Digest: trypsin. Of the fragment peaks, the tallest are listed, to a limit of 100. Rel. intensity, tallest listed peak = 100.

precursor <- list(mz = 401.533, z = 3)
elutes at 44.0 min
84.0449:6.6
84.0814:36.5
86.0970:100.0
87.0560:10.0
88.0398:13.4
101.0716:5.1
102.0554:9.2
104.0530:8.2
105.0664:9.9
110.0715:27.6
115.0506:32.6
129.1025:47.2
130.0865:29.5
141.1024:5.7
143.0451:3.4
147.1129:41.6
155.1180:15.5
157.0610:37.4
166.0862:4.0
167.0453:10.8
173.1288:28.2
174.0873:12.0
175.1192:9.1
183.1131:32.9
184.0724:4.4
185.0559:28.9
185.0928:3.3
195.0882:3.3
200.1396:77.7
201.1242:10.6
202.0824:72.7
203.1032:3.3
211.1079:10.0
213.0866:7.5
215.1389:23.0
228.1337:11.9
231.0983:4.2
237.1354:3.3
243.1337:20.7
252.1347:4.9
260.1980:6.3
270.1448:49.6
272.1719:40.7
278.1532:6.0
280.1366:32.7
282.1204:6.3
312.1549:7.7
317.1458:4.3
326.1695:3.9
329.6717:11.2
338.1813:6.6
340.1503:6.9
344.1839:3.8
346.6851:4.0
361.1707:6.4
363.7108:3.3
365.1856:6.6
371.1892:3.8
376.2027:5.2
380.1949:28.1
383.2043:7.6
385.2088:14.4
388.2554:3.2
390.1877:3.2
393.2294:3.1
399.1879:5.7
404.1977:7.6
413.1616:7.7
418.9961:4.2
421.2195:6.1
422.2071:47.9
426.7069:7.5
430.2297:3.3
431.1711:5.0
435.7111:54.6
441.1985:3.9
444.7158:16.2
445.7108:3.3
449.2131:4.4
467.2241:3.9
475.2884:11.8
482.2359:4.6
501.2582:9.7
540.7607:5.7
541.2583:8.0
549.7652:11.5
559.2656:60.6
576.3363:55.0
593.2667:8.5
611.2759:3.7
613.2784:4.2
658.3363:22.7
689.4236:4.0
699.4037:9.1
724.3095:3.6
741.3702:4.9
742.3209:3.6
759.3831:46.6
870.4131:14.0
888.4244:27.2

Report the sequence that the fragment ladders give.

Neutral mass 1201.577 Da (precursor m/z 401.533, 3+).

y-ion series, C-terminus onward, starting at 19.018 (water plus a proton):
y1 147.1129: +128.0951 = K
y2 278.1532: +131.0403 = M
y3 365.1856: +87.0324 = S
y4 422.2071: +57.0215 = G
y5 559.2656: +137.0585 = H
y6 658.3363: +99.0707 = V
y7 759.3831: +101.0468 = T
y8 888.4244: +129.0413 = E
Final y -> MH+: 314.16 = a gap (could be K + W, in either order)

So far the sequence reads <314.16>ETVHGSMK, with masses in place of the unread parts.

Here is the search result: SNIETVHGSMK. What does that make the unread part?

The gap of 314.16 is SNI, calculated 314.159.
Total: 1201.576 Da calculated, 1201.577 Da from the precursor.

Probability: 0.99
Marked peaks: {"147.1129": "y_1+", "278.1532": "y_2+", "365.1856": "y_3+", "422.2071": "y_4+", "559.2656": "y_5+", "280.1366": "y_5++", "658.3363": "y_6+", "329.6717": "y_6++", "759.3831": "y_7+", "380.1949": "y_7++", "888.4244": "y_8+", "444.7158": "y_8++", "501.2582": "y_9++", "202.0824": "b_2+", "129.1025": "y_1-H2O+", "130.0865": "y_1-NH3+", "404.1977": "y_4-H2O+", "541.2583": "y_5-H2O+", "741.3702": "y_7-H2O+", "371.1892": "y_7-H2O++", "870.4131": "y_8-H2O+", "435.7111": "y_8-H2O++", "549.7652": "y_10-NH3++", "184.0724": "b_2-H2O+", "185.0559": "b_2-NH3+", "174.0873": "a_2+", "173.1288": "int(TV-CO)", "183.1131": "int(TV-H2O)", "195.0882": "int(HG)", "200.1396": "int(NI-CO)", "201.1242": "int(TV)", "203.1032": "int(ET-CO)", "213.0866": "int(ET-H2O)", "215.1389": "int(IE-CO)", "228.1337": "int(NI)", "231.0983": "int(ET)", "237.1354": "int(VH)", "243.1337": "int(IE)", "282.1204": "int(HGS)", "326.1695": "int(IET-H2O)", "338.1813": "int(TVH)", "344.1839": "int(IET)", "413.1616": "int(HGSM)", "467.2241": "int(ETVH)", "84.0449": "immonium E-H2O", "84.0814": "immonium K-NH3", "86.0970": "immonium L/I", "87.0560": "immonium N", "102.0554": "immonium E", "104.0530": "immonium M", "110.0715": "immonium H"}